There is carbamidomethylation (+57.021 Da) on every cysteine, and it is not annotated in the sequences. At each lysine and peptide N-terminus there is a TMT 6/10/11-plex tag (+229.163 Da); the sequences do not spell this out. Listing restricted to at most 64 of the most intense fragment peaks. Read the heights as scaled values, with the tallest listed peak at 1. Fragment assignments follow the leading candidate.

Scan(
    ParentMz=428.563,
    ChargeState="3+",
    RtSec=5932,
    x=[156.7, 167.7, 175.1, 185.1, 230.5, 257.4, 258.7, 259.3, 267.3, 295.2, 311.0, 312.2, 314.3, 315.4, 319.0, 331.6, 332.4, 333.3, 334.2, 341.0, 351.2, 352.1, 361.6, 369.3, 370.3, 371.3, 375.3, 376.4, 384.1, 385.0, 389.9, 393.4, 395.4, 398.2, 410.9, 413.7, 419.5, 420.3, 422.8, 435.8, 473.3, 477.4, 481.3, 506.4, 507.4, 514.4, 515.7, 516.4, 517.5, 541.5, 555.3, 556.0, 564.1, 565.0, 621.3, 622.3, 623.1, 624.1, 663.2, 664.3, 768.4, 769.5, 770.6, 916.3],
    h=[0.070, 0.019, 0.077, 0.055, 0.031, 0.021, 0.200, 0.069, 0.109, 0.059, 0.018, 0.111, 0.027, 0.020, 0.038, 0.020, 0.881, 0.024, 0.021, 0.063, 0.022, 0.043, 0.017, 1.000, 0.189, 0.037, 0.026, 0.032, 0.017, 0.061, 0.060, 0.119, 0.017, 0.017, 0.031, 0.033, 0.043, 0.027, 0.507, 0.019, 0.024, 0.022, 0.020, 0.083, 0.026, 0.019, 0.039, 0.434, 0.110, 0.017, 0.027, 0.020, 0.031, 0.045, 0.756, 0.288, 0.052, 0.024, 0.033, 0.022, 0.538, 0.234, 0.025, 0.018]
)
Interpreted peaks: 175.1: y1 +R; 312.2: y2 +H; 369.3: y3 +G; 185.1: y3^2+; 516.4: y4 +F; 258.7: y4^2+; 332.4: y5^2+ +F; 389.9: y6^2+ +D; 393.4: b1 +Y; 506.4: b2 +L; 621.3: b3 +D; 768.4: b4 +F; 555.3: b7^2+ +FGH; 295.2: y2-17; 351.2: y3-18; 422.8: precursor-18^3+; 370.3: y3 M+1; 507.4: b2 M+1; 517.5: y4 M+1; 622.3: b3 M+1; 769.5: b4 M+1
Rank 1: YLDFFGHR
Estimated probability: 99%
Chemical formula: C59[13C]4H87N14[15N]O14
Share of listed intensity explained: 81%
Backbone bonds with an ion: 7 of 7
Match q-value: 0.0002
Source protein: Phosphoenolpyruvate synthase (PAPYR_1266, A0ABQ8UWG6)
Residues: 663-670
Species: Paratrimastix pyriformis
Neutral mass: 1282.667 Da

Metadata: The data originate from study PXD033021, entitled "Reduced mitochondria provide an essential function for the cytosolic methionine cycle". The analysed material came from Paratrimastix pyriformis. Experimental condition: material: cells; tmt channels: differential centrifugation subcellular fractions (LOPIT). The protease used was trypsin. MS instrument: Orbitrap Fusion | fragmentation: CID. Fragments were measured at unit resolution, so match them within 0.5 m/z.